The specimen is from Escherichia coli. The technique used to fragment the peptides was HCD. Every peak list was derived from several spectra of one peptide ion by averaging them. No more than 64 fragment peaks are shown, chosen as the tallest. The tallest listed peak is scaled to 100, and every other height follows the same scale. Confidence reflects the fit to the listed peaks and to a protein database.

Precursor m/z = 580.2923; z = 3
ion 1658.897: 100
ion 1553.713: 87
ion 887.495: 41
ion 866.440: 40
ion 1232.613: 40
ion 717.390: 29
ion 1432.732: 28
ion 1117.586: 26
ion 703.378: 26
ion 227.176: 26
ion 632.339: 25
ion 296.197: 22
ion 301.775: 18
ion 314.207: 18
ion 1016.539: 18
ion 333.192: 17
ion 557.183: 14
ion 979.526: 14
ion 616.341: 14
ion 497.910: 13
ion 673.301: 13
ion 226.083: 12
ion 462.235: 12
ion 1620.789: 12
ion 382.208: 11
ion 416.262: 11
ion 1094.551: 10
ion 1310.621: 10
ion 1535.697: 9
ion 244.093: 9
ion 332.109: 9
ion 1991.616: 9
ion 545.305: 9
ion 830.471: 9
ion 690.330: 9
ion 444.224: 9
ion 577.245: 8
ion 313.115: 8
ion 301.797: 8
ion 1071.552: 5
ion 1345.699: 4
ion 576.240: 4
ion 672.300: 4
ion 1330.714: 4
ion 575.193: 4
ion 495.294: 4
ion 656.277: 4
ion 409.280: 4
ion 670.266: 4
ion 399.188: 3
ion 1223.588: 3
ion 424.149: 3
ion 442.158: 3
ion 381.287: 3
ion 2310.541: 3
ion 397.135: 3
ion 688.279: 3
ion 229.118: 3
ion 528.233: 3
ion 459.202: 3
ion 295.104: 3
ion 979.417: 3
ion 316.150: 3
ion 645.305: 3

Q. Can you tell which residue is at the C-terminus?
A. Arginine, i.e. R.

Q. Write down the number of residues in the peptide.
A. Its length is 15 residues.

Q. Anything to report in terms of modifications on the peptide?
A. Yes, specifically phosphorylation on S3.

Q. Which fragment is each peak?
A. y(3) +QIR 416.262; y(4) +E 545.305; y(5) +A 616.341; y(6) +T 717.390; y(7) +L 830.471; y(8) +G 887.495; y(9) +E 1016.539; y(10) +T 1117.586; y(11) +D 1232.613; y(12) +I 1345.699; b(2) +IL 227.176; b(3)-98 296.197; b(4)-98 409.280; int. IDTE 459.202

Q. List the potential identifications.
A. ILS(+79.97)IDTEGLTAEQIR
Posterior probability: 0.90
Other possibilities: ILSIDT(+79.97)EGLTAEQIR - 0.05
Positional isomers that this scan does not fully resolve.

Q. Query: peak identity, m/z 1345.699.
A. The peak at m/z 1345.699 comes from y(12), that is, the last 12 residues (IDTEGLTAEQIR), charge 1+.

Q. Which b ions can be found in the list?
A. b2.

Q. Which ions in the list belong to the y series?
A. y3, y4, y5, y6, y7, y8, y9, y10, y11 and y12.

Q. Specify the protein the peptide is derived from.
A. Putative selenoprotein YdfZ (ydfZ, P64463), residues 28 to 42.